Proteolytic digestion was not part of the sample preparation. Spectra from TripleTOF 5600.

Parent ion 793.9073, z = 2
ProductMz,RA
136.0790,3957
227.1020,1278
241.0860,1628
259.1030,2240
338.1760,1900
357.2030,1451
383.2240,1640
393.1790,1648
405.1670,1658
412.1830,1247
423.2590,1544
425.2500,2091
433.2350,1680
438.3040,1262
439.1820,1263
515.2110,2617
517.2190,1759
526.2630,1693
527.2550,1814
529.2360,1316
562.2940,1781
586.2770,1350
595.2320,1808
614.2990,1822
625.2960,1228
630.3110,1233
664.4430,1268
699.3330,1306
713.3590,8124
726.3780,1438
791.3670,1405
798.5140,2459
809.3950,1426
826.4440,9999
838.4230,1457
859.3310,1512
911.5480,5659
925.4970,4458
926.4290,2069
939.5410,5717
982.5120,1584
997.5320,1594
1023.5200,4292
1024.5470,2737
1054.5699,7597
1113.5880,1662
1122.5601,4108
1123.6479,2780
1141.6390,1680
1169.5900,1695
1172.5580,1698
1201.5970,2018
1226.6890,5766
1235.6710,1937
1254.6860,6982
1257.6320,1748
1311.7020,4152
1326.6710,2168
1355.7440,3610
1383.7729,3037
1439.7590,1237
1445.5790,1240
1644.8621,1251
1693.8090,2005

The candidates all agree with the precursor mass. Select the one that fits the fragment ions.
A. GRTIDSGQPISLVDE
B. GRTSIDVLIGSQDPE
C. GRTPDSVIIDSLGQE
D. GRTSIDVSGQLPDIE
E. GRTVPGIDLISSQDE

C: GRTPDSVIIDSLGQE. Compare the matched b and y ions: 3 for A, 2 for B, 9 for C, 3 for D and 2 for E.

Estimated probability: 99%
Assigned peaks:
b5 527.2550
b6 614.2990
b7 713.3590
b8 826.4440
b9 939.5410
b10 1054.5699
b11 1141.6390
b12 1254.6860
b13 1311.7020
b14 1439.7590
y2-NH3 259.1030
b8-NH3 809.3950
b11-H2O²⁺ 562.2940
a9 911.5480
a11 1113.5880
a12 1226.6890